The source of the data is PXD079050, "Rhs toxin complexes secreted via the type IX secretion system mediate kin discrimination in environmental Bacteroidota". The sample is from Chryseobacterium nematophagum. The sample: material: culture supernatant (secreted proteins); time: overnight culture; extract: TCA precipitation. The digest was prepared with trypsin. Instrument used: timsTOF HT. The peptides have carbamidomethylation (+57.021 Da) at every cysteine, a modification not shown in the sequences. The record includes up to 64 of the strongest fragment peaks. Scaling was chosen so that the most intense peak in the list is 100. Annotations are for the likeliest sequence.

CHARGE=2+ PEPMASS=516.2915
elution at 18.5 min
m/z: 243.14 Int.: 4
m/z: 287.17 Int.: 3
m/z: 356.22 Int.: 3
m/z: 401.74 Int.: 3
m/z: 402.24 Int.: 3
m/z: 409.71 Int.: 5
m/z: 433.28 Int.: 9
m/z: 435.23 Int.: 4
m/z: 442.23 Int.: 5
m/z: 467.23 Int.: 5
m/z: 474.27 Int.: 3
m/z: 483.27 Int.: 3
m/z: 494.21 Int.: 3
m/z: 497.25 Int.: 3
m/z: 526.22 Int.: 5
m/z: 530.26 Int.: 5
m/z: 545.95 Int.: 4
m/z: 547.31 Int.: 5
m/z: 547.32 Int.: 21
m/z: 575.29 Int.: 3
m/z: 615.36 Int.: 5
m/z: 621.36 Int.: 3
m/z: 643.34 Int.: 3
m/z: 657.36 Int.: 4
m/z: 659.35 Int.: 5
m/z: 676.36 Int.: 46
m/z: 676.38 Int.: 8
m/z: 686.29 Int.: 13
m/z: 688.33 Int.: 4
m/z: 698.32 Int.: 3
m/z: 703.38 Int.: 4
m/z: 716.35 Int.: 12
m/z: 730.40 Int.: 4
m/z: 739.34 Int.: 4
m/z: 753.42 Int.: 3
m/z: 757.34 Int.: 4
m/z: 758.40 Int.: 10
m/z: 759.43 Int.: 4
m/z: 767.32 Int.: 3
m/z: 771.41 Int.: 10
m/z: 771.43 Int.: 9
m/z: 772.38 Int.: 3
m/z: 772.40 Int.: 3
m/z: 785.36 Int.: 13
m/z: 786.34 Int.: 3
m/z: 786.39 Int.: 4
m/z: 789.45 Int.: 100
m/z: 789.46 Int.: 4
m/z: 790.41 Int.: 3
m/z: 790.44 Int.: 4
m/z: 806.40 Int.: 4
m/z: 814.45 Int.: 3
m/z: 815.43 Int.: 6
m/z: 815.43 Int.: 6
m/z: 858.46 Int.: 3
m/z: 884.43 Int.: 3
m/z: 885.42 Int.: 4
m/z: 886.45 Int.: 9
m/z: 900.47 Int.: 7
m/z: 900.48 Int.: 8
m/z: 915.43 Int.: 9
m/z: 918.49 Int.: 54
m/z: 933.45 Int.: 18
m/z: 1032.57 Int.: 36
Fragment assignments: 243.14 -> b2; 287.17 -> internal TGK; 356.22 -> b3; 433.28 -> y4; 547.32 -> y5; 676.36 -> y6; 771.43 -> y7-H2O; 789.45 -> y7; 900.48 -> y8-H2O; 918.49 -> y8
Best candidate: IEIENTGKK [99%]
Elemental formula: C44H78N12O16
Calculated monoisotopic mass: 1030.5659 Da
Precursor mass error: +2.5 ppm
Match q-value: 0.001
Neutral mass: 1030.568 Da
Residues whose order the peaks leave open: T6-K9
Apparently also in the isolation window: SGQHFEVVK (2+), giving 621.36 -> y5; 686.29 -> b6; 785.36 -> b7; 884.43 -> b8